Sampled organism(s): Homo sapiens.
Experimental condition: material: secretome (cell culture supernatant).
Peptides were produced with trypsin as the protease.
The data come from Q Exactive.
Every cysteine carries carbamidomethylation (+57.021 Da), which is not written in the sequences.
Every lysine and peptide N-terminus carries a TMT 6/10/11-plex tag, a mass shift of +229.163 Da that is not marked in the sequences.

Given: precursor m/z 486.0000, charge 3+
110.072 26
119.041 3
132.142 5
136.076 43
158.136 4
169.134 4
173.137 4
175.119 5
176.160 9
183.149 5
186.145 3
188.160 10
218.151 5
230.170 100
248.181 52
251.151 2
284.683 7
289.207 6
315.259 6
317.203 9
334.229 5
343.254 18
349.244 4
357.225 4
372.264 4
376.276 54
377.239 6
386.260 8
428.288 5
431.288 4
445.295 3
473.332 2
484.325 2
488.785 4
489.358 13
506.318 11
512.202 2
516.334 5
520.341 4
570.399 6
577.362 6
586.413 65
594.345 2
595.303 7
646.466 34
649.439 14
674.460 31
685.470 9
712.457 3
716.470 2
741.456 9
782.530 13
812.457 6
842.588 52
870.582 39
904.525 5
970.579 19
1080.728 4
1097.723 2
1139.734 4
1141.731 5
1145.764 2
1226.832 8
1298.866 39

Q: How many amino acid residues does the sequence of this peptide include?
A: 7 residues in total.

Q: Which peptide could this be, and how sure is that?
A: SKPVPLK
P(correct): 99%

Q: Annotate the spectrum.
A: 230.170 is whole tag; 586.413 is y3; 376.276 is y1; 842.588 is a4; 870.582 is b4; 646.466 is a2; 674.460 is b2; 489.358 is y2; 782.530 is y5; 317.203 is b1; 386.260 is b3^2+; 289.207 is a1; 570.399 is y6^2+; 1080.728 is b6; 484.325 is b5^2+

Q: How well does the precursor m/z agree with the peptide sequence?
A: The expected m/z is 486.0004, making the error -0.8 ppm.